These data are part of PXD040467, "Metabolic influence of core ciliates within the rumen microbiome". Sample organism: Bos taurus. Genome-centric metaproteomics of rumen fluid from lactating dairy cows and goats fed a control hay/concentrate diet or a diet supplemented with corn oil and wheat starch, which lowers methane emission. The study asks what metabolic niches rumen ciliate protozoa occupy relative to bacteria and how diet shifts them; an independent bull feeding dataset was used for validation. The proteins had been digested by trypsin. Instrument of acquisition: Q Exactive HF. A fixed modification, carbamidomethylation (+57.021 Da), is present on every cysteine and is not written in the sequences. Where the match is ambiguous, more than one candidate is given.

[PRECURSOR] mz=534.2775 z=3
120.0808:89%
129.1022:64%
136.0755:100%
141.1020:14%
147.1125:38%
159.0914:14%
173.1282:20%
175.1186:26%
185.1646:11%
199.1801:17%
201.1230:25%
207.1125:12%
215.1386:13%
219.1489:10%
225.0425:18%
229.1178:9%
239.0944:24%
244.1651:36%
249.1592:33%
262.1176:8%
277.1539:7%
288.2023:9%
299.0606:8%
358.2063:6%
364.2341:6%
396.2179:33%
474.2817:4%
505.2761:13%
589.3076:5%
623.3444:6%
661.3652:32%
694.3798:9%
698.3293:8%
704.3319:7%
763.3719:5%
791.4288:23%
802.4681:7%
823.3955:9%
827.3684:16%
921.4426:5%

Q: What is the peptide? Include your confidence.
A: IHLM(+15.99)NSDIGVFNPK, probability 99%

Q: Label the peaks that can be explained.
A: 120.0808: immonium F; 129.1022: y1-H2O; 147.1125: y1; 244.1651: y2; 358.2063: y3; 364.2341: b3; 505.2761: y4; 661.3652: y6; 763.3719: b7-CH4SO; 827.3684: b7

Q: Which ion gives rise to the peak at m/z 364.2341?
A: m/z 364.2341 is assigned as b3, that is, the first 3 residues (IHL), charge 1+.

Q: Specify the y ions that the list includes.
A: y1, y2, y3, y4 and y6.

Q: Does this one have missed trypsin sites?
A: No.

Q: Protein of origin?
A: BPI fold-containing family B member 1 (BPIFB1, Q8SPF8), residues 405 to 418.